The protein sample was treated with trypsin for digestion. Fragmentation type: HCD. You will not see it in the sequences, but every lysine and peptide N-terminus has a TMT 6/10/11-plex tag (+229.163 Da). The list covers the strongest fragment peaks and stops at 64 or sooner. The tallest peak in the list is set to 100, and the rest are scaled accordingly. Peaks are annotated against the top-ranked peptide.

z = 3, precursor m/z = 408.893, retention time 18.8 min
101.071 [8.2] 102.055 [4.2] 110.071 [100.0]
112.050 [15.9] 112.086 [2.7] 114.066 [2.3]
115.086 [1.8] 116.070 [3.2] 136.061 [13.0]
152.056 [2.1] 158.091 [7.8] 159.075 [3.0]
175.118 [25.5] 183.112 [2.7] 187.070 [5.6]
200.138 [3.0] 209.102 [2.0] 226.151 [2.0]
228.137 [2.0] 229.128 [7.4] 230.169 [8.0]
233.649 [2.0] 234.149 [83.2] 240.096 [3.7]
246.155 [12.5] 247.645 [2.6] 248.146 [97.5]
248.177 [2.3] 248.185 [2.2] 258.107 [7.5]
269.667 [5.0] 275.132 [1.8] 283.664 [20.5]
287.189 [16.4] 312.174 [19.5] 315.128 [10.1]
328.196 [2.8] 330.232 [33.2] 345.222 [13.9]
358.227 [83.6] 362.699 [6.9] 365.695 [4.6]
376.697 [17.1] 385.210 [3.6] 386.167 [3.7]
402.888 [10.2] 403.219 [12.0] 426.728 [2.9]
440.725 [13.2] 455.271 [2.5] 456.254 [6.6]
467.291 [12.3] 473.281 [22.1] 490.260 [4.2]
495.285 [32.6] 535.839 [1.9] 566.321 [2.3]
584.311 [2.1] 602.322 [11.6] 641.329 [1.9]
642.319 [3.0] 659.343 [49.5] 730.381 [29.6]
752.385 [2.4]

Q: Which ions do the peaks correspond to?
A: {"175.118": "y1 +R", "246.155": "y2 +A", "345.222": "y3 +V", "473.281": "y4 +Q", "602.322": "y5 +E", "659.343": "y6 +G", "730.381": "y7 +A", "365.695": "y7++", "287.189": "b1 +G", "358.227": "b2 +A", "495.285": "b3 +H", "248.146": "b3++", "566.321": "b4 +A", "283.664": "b4++", "312.174": "b5++ +G", "752.385": "b6 +E", "376.697": "b6++", "440.725": "b7++ +Q", "490.260": "b8++ +V", "158.091": "y1-NH3", "229.128": "y2-NH3", "328.196": "y3-NH3", "455.271": "y4-H2O", "456.254": "y4-NH3", "584.311": "y5-H2O", "641.329": "y6-H2O", "642.319": "y6-NH3", "330.232": "a2", "467.291": "a3", "402.888": "prec-H2O+++", "403.219": "prec-NH3+++", "159.075": "int GE-CO", "187.070": "int GE", "209.102": "int AH", "240.096": "int EQ-H2O", "258.107": "int EQ", "315.128": "int GEQ", "386.167": "int AGEQ", "101.071": "Imm-Q", "102.055": "Imm-E", "110.071": "Imm-H", "112.086": "Imm-R-NH3", "230.169": "whole tag"}

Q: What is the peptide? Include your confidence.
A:
- GAHAGEQVAR - 0.90